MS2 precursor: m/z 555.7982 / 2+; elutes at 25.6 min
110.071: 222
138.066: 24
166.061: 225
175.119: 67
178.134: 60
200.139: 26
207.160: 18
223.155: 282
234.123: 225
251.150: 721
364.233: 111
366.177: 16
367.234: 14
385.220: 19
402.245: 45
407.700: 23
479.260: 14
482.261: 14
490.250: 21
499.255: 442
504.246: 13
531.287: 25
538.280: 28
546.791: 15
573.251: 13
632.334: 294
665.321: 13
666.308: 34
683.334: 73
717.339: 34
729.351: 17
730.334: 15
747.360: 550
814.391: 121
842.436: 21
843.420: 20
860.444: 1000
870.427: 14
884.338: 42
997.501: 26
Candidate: LHIDTENLR (prob. 0.99)
PTMs: none | Theoretical neutral mass: 1109.5829 Da | Explained intensity: 80% | Backbone bonds with an ion: 7 of 8 | Protein match: Sarcolemmal membrane-associated protein (SLMAP, Q14BN4) | Location: 555-563 | Neutral mass: 1109.582 Da | Order not fixed by the main ion series: N7-L8
Peak identities:
860.44,y7
251.15,b2
747.36,y6
499.26,y8^2
632.33,y5
223.16,a2
110.07,imm(H)
364.23,b3
175.12,y1
402.25,y3
997.50,y8
531.29,y4
842.44,y7-H2O
490.25,y8-H2O^2
843.42,y7-NH3
385.22,y3-NH3
729.35,y6-H2O
366.18,int HID
546.79,precursor-H2O^2
730.33,y6-NH3
479.26,b4
Another precursor seems to contribute: PGLVDSNPAPPESQEK (3+), giving b4 367.23, b5 482.26, b7 683.33, y6 717.34, y7 814.39

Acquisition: Sample origin: Homo sapiens. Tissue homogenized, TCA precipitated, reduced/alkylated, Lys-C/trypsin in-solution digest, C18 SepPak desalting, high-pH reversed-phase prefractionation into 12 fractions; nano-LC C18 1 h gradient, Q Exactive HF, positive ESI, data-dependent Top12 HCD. Experimental condition: material: right atrium biopsy; clinical group: mitral valve regurgitation; fraction: 3. The proteins were cleaved with trypsin. The spectra were recorded with HCD fragmentation.